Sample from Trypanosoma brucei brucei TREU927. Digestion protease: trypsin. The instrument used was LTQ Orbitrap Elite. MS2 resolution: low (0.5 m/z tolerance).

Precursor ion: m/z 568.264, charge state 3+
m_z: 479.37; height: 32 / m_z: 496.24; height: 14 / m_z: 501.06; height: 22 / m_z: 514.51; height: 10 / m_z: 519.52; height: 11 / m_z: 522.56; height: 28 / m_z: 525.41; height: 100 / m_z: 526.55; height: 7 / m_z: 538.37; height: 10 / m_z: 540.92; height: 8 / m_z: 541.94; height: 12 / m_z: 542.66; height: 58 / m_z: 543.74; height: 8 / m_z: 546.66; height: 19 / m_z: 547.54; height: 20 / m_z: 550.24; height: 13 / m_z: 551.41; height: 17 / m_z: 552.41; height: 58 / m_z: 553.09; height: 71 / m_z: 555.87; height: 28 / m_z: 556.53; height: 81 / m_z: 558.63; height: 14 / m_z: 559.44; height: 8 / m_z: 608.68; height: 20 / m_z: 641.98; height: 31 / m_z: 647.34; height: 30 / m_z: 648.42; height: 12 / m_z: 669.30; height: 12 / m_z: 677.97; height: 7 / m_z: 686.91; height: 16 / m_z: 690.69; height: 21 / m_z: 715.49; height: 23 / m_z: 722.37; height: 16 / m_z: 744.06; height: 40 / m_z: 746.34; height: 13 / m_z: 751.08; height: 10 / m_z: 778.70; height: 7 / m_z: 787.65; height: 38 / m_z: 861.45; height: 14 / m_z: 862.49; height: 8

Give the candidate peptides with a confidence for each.
  [Acetyl]-SSGFHFHDVSNDAIK | 99%

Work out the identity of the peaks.
647.34 y6 | 746.34 y7 | 861.45 y8 | 641.98 y11²⁺ | 715.49 y12²⁺ | 744.06 y13²⁺ | 787.65 y14²⁺ | 525.41 y14³⁺ | 479.37 b8²⁺ | 686.91 b12²⁺ | 722.37 b13²⁺ | 677.97 b12-H2O²⁺ | 648.42 y6 M+1 | 862.49 y8 M+1